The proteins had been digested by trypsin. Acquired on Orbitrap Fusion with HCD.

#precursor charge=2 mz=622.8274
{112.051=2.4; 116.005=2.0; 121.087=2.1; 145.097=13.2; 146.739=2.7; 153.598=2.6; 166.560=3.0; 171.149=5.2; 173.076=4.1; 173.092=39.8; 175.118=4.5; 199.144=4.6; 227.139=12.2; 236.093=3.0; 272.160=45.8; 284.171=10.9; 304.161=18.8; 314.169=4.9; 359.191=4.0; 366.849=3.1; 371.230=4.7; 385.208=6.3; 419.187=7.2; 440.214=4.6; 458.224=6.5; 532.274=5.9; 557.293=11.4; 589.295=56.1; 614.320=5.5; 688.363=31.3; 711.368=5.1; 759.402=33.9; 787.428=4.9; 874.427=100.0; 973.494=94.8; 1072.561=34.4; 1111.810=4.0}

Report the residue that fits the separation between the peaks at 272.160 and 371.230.
Spacing 99.070 -> valine (V), residue mass 99.068.

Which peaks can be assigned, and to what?
175.118 -> y1 +R; 304.161 -> y2 +Q(deam); 419.187 -> y3 +D; 532.274 -> y4 +I; 589.295 -> y5 +G; 688.363 -> y6 +V; 759.402 -> y7 +A; 874.427 -> y8 +D; 973.494 -> y9 +V; 1072.561 -> y10 +V; 173.092 -> b2 +TA; 272.160 -> b3 +V; 371.230 -> b4 +V; 557.293 -> b6 +DA; 145.097 -> a2; 614.320 -> prec-NH3^2; 171.149 -> int VV-CO; 199.144 -> int VV; 314.169 -> int VVD; 385.208 -> int AVVD

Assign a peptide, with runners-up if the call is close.
TAVVDAVGIDQ(deam)R
Probability: 99%
Runners-up: none

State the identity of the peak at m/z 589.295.
The signal at m/z 589.295 corresponds to y5, namely the last 5 residues (GIDQR), charge 1+.

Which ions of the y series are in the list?
y1, y2, y3, y4, y5, y6, y7, y8, y9 and y10.